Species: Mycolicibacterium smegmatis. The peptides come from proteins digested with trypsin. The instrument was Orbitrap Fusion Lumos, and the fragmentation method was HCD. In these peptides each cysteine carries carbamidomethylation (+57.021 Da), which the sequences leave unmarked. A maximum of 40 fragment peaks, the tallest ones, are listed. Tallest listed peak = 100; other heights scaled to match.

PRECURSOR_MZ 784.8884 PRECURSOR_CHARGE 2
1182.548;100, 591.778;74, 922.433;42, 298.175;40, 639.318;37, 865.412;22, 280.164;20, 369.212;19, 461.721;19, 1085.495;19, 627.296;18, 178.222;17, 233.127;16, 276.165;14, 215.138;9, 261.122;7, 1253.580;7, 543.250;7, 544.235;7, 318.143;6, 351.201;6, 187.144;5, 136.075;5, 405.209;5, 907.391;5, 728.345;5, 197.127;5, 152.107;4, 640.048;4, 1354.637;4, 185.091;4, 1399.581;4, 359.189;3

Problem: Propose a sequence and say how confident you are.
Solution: LTTAPYGPEPHETR
Estimated probability: 99%
Could also be: -

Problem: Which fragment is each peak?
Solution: 136.075 -> Y immonium, 187.144 -> a2, 197.127 -> b2-H2O, 215.138 -> b2, 233.127 -> PY-CO internal, 261.122 -> PY internal, 276.165 -> y2, 298.175 -> b3-H2O, 318.143 -> PYG internal, 369.212 -> b4-H2O, 405.209 -> y3, 461.721 -> y8^2+, 543.250 -> y9^2+, 544.235 -> PYGPE internal, 591.778 -> y10^2+, 627.296 -> y11^2+, 639.318 -> y5, 728.345 -> y13^2+, 865.412 -> y7, 922.433 -> y8, 1085.495 -> y9, 1182.548 -> y10, 1253.580 -> y11, 1354.637 -> y12

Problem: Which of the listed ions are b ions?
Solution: b2.

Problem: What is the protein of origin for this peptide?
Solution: tRNA pseudouridine synthase A (truA, I7FGI9), residues 148 to 161.

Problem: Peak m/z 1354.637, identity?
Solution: The m/z 1354.637 peak is y12, meaning the last 12 residues (TAPYGPEPHETR), charge 1+.